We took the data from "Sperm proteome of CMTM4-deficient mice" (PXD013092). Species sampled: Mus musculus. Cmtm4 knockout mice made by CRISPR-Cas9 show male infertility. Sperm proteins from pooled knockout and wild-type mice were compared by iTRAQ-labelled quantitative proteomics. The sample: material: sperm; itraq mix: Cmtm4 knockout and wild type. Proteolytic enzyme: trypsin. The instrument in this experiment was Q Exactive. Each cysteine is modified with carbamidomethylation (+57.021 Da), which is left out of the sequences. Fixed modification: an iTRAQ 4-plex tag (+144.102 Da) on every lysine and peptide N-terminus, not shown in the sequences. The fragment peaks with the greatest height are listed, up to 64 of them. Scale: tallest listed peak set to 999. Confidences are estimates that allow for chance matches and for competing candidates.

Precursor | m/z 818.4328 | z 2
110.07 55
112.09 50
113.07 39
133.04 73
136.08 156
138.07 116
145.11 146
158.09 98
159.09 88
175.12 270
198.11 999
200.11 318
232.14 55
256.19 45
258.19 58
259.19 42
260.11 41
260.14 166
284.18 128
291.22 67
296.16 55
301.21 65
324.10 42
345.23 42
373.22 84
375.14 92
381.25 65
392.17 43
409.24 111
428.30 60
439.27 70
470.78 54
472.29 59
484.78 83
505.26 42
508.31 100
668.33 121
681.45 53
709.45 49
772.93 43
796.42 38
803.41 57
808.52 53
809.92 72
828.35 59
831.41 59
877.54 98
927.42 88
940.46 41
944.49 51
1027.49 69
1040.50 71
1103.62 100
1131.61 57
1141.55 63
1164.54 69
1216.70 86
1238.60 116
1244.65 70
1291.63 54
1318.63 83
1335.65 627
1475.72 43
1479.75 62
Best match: RPPTIVCYICGR
Match probability: 99%
Mass error: +0.2 ppm
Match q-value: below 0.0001
From protein: RIKEN cDNA 1700034E13 gene (1700034E13Rik, Q9D2T6)
Annotated peaks: 175.12 -> y1+, 232.14 -> y2+, 392.17 -> y3+, 505.26 -> y4+, 828.35 -> y6+, 927.42 -> y7+, 1040.50 -> y8+, 1141.55 -> y9+, 1238.60 -> y10+, 1335.65 -> y11+, 301.21 -> b1+, 709.45 -> b5+, 808.52 -> b6+, 484.78 -> b7++, 1131.61 -> b8+, 158.09 -> y1-NH3+, 375.14 -> y3-NH3+, 1318.63 -> y11-NH3+, 681.45 -> a5+, 1103.62 -> a8+, 809.92 -> parent-NH3++, 296.16 -> PPT internal, 409.24 -> PPTI internal, 508.31 -> PPTIV internal, 112.09 -> imm. R-NH3, 133.04 -> imm. C(cam), 136.08 -> imm. Y, 145.11 -> intact tag